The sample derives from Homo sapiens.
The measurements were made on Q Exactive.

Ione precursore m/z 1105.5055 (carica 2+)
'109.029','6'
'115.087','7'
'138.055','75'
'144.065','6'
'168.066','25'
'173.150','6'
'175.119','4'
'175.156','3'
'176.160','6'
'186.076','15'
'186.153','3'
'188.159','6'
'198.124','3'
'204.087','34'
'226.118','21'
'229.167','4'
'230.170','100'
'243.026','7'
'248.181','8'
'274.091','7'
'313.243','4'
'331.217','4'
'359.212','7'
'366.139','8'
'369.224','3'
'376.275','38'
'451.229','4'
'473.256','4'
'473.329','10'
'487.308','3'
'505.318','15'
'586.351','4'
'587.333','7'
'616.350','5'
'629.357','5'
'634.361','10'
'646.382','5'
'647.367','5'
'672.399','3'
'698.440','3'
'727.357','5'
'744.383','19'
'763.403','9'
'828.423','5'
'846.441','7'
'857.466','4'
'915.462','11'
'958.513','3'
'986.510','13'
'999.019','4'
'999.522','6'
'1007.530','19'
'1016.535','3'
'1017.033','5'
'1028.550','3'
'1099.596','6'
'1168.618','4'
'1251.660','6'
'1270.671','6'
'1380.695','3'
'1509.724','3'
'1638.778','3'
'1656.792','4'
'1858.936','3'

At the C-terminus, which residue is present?
Lysine, i.e. K.

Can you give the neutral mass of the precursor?
Computed: 2208.996 Da. Method: (m/z − 1.00728) × 2.

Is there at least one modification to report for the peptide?
Yes, as follows: a TMT 6/10/11-plex tag on the N-terminus, phosphorylation on S8, phosphorylation on T9 and a TMT 6/10/11-plex tag on K13.

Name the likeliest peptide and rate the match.
[+229.1629]-ENRDIEIS[+79.9663]T[+79.9663]EEEK[+229.1629] (confident)

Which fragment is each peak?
{"230.170": "tag ion", "331.217": "a1", "359.212": "b1", "376.275": "y1", "473.256": "b2", "487.308": "y2-18", "505.318": "y2", "616.350": "y3-18", "629.357": "b3", "634.361": "y3", "727.357": "b4-17", "744.383": "b4", "763.403": "y4", "846.441": "y5-98", "857.466": "b5", "958.513": "a6", "986.510": "b6", "1099.596": "b7", "1168.618": "b8-98"}